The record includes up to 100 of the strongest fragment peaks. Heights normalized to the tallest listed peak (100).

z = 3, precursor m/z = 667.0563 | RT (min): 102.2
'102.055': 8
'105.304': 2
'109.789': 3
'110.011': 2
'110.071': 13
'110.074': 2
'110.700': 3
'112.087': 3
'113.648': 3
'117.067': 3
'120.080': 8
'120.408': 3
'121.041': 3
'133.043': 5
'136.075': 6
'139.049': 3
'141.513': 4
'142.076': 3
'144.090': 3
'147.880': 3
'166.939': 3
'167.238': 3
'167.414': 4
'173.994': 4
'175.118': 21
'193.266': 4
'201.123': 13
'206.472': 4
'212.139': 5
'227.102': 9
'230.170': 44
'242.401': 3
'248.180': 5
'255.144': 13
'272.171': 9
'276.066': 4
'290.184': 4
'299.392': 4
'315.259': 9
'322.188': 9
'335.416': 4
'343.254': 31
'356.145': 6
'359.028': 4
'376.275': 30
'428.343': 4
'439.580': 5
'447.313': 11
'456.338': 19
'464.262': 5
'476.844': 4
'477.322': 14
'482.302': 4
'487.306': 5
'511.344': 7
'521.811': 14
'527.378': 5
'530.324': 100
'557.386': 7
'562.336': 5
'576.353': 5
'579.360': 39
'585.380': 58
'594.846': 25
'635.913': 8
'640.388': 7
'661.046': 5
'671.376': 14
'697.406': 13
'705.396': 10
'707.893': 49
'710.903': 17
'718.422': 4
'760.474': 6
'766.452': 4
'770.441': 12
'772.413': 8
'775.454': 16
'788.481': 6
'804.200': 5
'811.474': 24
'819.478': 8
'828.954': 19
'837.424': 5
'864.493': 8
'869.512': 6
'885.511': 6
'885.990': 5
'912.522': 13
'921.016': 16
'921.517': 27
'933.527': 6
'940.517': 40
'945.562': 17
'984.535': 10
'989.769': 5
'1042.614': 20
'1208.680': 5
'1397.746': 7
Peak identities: y1 = 175.118, y2 = 272.171, y5 = 579.360, y5++ = 290.184, y10++ = 530.324, y11++ = 594.846, y13++ = 707.893, y14++ = 772.413, y15++ = 828.954, b1 = 343.254, b2 = 456.338, b3 = 585.380, b5 = 811.474, b6 = 940.517, b11++ = 710.903, b14++ = 864.493, y2-NH3 = 255.144, y5-NH3 = 562.336, y7-NH3 = 775.454, y9-NH3 = 945.562, y10-NH3 = 1042.614, y10-NH3++ = 521.811, y13-NH3 = 1397.746, a1 = 315.259, a2 = 428.343, a3 = 557.386, a6 = 912.522, precursor-H2O+++ = 661.046, internal-EP = 227.102, internal-EPE = 356.145, imm E = 102.055, imm R-NH3 = 112.087, tag ion = 230.170
ID: [+229.1629]-LLEPEEPGLGRPPLPR - 99%
Modified residues: a TMT 6/10/11-plex tag on the N-terminus
Chemical formula: C88[13C]4H152N23[15N]O25
Calculated monoisotopic mass: 1998.1465 Da
Precursor mass error: +0.3 ppm
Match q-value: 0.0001
Protein match: Afadin, adherens junction formation factor (AFDN, A0ABI7ZT48)
Order taken from the database: P4-E5, P7-R11, P12-L14

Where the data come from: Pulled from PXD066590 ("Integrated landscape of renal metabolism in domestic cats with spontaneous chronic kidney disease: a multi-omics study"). Biological source: Felis catus. Experimental condition: material: kidney medulla. enzyme=trypsin. Instrument = Orbitrap Fusion Lumos.